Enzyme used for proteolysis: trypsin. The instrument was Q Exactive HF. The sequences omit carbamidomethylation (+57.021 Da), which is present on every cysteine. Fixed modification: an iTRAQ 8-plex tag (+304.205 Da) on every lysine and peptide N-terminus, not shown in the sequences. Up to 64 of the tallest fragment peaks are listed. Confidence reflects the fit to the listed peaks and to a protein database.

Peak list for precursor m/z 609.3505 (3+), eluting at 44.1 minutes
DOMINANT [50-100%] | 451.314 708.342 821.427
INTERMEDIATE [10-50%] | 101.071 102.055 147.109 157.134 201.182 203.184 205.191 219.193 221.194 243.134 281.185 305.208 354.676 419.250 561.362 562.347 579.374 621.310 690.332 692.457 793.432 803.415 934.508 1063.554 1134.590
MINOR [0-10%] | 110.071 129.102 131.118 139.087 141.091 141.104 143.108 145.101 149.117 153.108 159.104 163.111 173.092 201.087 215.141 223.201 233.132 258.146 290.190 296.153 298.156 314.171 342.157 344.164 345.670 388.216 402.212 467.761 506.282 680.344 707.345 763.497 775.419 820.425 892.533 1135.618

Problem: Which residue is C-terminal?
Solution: Lysine [K].

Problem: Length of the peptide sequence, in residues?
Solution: Residues: 11.

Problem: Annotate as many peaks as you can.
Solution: y(1) +K = 451.314, y(2) +Q = 579.374, y(2)²⁺ = 290.190, y(3) +I = 692.457, y(4) +A = 763.497, y(5) +E = 892.533, b(1) +N = 419.250, b(2) +S = 506.282, b(3) +D = 621.310, b(4) +S = 708.342, b(5) +I = 821.427, b(6) +L = 934.508, b(7) +E = 1063.554, b(8) +A = 1134.590, y(2)-H2O = 561.362, y(2)-NH3 = 562.347, b(4)-H2O = 690.332, b(5)-H2O = 803.415, a(4) = 680.344, a(5) = 793.432, int(EA-CO) = 173.092, int(EA) = 201.087, int(LE) = 243.134, int(LEA) = 314.171, immonium Q = 101.071, immonium E = 102.055

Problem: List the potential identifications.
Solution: NSDSILEAIQK
Conf.: very high, 99%